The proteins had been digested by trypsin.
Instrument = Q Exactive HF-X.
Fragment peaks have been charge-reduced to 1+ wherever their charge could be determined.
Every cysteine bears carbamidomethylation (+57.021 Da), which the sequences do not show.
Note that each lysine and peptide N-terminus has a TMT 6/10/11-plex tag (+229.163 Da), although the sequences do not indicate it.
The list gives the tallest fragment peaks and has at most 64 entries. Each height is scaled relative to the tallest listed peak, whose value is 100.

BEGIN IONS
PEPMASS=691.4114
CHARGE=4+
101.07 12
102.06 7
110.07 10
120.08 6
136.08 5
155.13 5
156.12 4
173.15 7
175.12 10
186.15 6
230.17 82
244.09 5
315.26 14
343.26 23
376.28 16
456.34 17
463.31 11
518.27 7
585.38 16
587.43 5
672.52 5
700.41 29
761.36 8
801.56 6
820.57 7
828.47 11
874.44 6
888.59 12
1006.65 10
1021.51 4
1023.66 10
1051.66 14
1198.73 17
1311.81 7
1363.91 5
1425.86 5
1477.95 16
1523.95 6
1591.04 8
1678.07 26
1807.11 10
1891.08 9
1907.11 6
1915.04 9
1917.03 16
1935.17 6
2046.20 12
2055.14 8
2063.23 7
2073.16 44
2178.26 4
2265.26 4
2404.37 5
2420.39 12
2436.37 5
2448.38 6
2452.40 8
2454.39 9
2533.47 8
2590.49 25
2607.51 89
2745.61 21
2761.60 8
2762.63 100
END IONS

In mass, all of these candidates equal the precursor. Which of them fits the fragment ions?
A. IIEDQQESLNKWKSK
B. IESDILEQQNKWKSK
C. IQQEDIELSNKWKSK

The answer is A, IIEDQQESLNKWKSK. Matches among the b and y ions: 18 for A, 8 for B and 10 for C.

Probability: 0.99
Labelled peaks: 101.07 = Q immonium, 102.06 = E immonium, 230.17 = intact tag, 315.26 = a1, 343.26 = b1, 376.28 = y1, 456.34 = b2, 463.31 = y2, 585.38 = b3, 700.41 = b4, 820.57 = y3, 828.47 = b5, 1006.65 = y4, 1363.91 = y5, 1477.95 = y6, 1591.04 = y7, 1678.07 = y8, 1807.11 = y9, 1935.17 = y10, 2046.20 = y11-NH3, 2063.23 = y11, 2178.26 = y12, 2420.39 = y14, 2762.63 = p